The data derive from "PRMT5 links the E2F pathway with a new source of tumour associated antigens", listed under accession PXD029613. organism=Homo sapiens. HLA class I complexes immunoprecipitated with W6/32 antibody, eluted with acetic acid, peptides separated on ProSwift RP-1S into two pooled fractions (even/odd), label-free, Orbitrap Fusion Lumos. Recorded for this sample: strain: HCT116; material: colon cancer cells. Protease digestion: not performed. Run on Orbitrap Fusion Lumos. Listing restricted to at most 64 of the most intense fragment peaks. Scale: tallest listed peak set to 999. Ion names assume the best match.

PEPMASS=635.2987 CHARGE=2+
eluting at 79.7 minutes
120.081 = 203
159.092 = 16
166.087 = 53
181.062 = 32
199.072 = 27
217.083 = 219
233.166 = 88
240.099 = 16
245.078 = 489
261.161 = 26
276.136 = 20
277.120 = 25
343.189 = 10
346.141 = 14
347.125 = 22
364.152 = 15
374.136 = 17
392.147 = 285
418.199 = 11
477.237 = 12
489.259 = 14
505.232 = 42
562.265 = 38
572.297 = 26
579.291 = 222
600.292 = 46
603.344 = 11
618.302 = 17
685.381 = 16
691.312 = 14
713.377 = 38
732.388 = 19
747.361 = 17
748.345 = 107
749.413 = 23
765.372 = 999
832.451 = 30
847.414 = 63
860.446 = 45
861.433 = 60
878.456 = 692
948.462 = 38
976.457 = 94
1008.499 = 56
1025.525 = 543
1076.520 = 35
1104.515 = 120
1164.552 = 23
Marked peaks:
166.087: y_1
579.291: y_4
765.372: y_5
878.456: y_6
1025.525: y_7
245.078: b_2
392.147: b_3
505.232: b_4
691.312: b_5
847.414: b_6
976.457: b_7
1104.515: b_8
276.136: y_2-18
277.120: y_2-17
562.265: y_4-17
747.361: y_5-18
748.345: y_5-17
860.446: y_6-18
861.433: y_6-17
1008.499: y_7-17
374.136: b_3-18
217.083: a_2
364.152: a_3
477.237: a_4
948.462: a_7
1076.520: a_8
233.166: internal FL-28
261.161: internal FL
343.189: internal WR
600.292: internal WREQ
603.344: internal FLWR
120.081: imm(F)
159.092: imm(W)
Best candidate: DEFLWREQF (confident, 99%)
Modifications: none
Precursor error: +0.2 ppm
Intensity explained: 93%
Cleavages seen: 7 of 8
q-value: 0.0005
Organism: Homo sapiens
Residues whose order the peaks leave open: D1-E2